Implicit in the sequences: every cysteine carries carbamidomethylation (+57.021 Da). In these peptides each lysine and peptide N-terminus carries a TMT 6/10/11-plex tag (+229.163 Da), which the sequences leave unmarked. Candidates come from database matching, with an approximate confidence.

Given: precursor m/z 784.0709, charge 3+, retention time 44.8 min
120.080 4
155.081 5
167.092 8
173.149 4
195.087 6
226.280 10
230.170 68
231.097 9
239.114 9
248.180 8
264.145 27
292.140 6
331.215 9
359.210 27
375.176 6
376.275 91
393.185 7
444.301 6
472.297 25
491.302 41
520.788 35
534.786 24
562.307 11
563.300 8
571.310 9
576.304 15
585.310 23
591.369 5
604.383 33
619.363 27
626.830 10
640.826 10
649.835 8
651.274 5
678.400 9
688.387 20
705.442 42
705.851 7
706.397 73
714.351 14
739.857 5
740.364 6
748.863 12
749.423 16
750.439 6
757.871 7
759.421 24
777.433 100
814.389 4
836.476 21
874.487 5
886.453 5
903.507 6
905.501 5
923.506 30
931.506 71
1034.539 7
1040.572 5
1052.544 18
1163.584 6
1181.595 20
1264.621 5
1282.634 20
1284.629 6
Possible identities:
1) ELFSAPGHTEESMTIDK 99%
Mods: only the fixed ones; Monoisotopic mass: 2349.1928 Da; Matched intensity: 81%; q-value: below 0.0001; Source protein: Proliferation marker protein Ki-67 (MKI67, P46013); Location: 2564-2580; Residues the ladder does not order: M13-T14
Assigned peaks:
120.080 immonium F
155.081 int. PG
167.092 int. GH-CO
195.087 int. GH
230.170 tag ion
231.097 int. TE
239.114 int. HT
292.140 int. PGH
331.215 a1
359.210 b1
376.275 y1
393.185 int. PGHT
444.301 a2
472.297 b2
491.302 y2
534.786 b8^2
576.304 b9-H2O^2
585.310 b9^2
591.369 a3
604.383 y3
619.363 b3
640.826 b10-H2O^2
649.835 b10^2
651.274 int. PGHTEE
678.400 a4
688.387 b4-H2O
706.397 b4
714.351 b11^2
748.863 b12-H2O^2
757.871 b12^2
759.421 b5-H2O
777.433 b5
814.389 b13-H2O^2
836.476 y5
874.487 b6
903.507 a7
905.501 y6-H2O
923.506 y6
931.506 b7
1034.539 y7-H2O
1052.544 y7
1163.584 y8-H2O
1181.595 y8
1264.621 y9-H2O
1282.634 y9

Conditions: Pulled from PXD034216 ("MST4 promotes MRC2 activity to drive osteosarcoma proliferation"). Source organism: Homo sapiens. Sample details: strain: SaOS-2; material: osteosarcoma cells; tmt mix: MST4 overexpression and empty vector control, three replicates each. Digested with trypsin. Instrument = Orbitrap Fusion; fragmentation = HCD.